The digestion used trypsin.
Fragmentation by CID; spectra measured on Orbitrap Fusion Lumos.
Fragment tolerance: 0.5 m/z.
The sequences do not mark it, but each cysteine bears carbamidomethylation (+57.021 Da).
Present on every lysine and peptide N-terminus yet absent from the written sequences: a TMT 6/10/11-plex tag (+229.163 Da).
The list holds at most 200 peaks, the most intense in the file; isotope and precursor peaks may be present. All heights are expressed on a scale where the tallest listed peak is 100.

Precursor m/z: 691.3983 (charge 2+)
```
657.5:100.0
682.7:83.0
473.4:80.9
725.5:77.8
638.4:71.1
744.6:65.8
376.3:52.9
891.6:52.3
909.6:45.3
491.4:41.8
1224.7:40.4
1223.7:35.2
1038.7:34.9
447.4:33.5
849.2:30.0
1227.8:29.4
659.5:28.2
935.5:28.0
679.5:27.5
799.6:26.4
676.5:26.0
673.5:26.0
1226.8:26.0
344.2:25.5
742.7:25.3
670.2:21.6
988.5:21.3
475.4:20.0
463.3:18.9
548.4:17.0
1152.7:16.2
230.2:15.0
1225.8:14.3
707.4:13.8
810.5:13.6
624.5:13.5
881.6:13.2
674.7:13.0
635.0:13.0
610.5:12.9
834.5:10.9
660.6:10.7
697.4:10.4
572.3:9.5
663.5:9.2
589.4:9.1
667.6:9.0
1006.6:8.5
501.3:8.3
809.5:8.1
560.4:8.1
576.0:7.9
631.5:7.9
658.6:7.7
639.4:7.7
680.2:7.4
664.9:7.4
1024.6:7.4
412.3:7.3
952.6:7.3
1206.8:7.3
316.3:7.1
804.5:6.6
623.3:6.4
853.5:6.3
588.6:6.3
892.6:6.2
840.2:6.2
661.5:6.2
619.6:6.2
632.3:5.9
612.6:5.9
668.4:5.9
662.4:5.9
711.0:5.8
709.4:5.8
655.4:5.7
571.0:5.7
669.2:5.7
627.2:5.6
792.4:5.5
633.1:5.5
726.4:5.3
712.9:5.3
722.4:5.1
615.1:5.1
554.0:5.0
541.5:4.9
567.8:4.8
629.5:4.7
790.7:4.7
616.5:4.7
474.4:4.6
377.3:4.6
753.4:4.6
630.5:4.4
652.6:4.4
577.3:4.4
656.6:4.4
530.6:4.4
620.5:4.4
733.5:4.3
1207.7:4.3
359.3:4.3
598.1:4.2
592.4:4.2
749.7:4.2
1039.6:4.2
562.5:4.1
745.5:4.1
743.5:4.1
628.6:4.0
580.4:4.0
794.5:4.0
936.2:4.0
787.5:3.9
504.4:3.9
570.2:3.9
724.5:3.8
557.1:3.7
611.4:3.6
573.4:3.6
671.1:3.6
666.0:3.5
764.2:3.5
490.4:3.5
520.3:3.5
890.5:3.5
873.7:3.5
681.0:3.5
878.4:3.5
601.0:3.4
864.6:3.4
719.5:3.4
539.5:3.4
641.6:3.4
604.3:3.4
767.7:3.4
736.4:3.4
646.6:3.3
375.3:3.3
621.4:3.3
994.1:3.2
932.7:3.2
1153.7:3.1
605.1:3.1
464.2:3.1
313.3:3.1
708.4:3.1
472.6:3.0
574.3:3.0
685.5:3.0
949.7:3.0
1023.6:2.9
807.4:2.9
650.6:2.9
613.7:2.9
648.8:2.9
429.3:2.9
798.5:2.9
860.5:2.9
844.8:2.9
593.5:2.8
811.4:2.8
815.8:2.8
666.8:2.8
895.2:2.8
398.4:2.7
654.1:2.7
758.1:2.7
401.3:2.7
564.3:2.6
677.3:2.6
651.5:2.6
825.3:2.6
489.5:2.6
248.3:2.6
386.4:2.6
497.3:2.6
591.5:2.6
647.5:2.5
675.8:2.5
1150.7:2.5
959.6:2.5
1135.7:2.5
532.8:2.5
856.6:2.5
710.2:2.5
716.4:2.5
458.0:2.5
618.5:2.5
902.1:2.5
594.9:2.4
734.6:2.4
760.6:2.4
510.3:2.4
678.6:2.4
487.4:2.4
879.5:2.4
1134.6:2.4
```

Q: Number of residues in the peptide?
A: Residues: 8.

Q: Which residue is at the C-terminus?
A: Lysine, written K.

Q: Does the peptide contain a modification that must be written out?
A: None to report.

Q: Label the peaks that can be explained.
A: {"376.3": "y1", "560.4": "y3", "657.5": "y4", "744.6": "y5", "891.6": "y6", "1038.7": "y7", "344.2": "b1", "491.4": "b2", "638.4": "b3", "725.5": "b4", "909.6": "b6", "1006.6": "b7", "707.4": "b4-H2O", "804.5": "b5-H2O", "988.5": "b7-H2O", "316.3": "a1", "463.3": "a2", "610.5": "a3", "697.4": "a4", "881.6": "a6", "473.4": "y2 or b2-H2O", "682.7": "parent-H2O^2", "377.3": "y1 isotope", "658.6": "y4 isotope", "726.4": "b4 isotope", "745.5": "y5 isotope", "1039.6": "y7 isotope"}

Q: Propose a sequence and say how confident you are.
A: NFFSPSPK (confidence 0.99)

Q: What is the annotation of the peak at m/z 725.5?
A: Identity of m/z 725.5: b4 - the first 4 residues (NFFS), charge 1+.

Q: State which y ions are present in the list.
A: y1, y3, y4, y5, y6 and y7.

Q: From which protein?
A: Negative elongation factor B (NELFB, Q8WX92), residues 186 to 193.

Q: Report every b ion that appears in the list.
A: b1, b2, b3, b4, b6 and b7.